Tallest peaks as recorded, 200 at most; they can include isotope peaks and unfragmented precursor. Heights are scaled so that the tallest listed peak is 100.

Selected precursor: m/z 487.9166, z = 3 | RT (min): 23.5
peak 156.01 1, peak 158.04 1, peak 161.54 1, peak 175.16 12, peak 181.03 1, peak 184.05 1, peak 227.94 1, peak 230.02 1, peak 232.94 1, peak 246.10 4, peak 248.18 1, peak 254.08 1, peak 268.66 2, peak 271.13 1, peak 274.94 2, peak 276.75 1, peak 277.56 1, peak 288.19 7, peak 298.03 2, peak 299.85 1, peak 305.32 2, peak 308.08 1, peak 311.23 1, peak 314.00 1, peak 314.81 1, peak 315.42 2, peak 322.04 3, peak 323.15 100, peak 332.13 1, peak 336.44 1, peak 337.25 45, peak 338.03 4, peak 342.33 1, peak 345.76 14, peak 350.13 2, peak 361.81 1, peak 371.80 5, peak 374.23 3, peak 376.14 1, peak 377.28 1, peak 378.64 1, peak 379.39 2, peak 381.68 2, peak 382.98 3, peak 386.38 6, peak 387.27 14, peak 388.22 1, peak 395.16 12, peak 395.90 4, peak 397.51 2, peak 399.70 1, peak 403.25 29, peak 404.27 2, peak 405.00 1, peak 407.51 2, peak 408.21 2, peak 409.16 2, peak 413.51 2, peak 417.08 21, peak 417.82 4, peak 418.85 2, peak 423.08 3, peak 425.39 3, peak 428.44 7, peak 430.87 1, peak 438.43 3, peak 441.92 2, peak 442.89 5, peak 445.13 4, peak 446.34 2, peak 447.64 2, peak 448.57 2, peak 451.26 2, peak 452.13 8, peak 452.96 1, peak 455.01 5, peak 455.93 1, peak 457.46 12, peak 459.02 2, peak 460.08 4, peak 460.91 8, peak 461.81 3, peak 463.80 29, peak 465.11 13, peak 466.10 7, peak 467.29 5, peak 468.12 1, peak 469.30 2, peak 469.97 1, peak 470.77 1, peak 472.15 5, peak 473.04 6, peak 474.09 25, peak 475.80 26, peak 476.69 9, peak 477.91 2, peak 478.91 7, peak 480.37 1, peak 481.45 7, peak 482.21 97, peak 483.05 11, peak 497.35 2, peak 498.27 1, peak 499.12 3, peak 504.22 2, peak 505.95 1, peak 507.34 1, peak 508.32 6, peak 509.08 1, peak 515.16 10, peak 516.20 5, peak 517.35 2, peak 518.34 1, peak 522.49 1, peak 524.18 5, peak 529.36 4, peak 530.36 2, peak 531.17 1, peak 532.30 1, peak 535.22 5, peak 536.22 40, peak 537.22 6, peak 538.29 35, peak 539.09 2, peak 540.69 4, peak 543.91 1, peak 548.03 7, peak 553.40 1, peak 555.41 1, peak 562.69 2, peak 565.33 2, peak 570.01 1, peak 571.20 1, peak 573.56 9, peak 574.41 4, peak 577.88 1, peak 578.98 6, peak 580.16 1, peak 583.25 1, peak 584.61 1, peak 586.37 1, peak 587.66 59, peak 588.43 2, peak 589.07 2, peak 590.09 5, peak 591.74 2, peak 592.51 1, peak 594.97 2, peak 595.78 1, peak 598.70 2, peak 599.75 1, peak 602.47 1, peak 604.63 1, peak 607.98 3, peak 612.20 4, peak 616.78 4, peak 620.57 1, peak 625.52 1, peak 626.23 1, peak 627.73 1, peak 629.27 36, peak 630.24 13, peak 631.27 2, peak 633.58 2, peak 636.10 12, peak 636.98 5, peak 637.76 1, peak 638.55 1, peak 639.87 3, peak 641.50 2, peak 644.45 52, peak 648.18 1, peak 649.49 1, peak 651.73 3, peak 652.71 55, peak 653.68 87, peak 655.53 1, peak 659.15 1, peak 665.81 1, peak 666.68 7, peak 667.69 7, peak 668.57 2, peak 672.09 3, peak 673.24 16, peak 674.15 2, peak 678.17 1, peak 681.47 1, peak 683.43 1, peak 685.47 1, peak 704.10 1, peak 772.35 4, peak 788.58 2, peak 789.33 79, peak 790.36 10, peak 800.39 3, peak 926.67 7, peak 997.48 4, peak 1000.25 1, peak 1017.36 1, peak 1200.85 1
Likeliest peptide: (tmtpro)-C(cam)AHC(cam)NQVIR, 99%
Mods: a TMTpro tag on the N-terminus, carbamidomethylation on C1 and carbamidomethylation on C4; Elemental formula: C53[13C]7H101N19[15N]2O17S2; Bond coverage: 8 of 8; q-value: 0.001; Protein: PDZ and LIM domain protein 5 (PDLIM5, Q96HC4); Cleavage: one end was not made by the enzyme; Residues whose order the peaks leave open: none
Peak annotations:
  175.16 y1
  288.19 y2
  337.25 b3²⁺
  387.27 y3
  388.22 y3 M+1
  395.16 y6²⁺
  417.08 b4²⁺
  463.80 y7²⁺
  465.11 b1 or b5-H2O²⁺
  474.09 b5²⁺
  482.21 parent-H2O³⁺
  508.32 a2
  515.16 y4
  536.22 b2
  537.22 b2 M+1
  538.29 b6²⁺
  587.66 b7²⁺
  629.27 y5
  630.24 y5 M+1
  644.45 b8²⁺
  673.24 b3
  674.15 b3 M+1
  789.33 y6
  790.36 y6 M+1
  997.48 y8

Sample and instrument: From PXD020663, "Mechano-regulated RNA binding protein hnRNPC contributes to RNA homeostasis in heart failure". The sample is from Homo sapiens. FASP tryptic digestion, TMTpro 16-plex or TMT 10-plex labelling, basic reversed-phase prefractionation into 10 concatenated fractions, nanoLC on C18 Orbitrap Fusion Lumos, data-dependent SPS-MS3 reporter quantitation. The protease here was trypsin. Fragment spectra were generated by CID and measured on Orbitrap Fusion Lumos. MS2 resolution: low (0.5 m/z tolerance).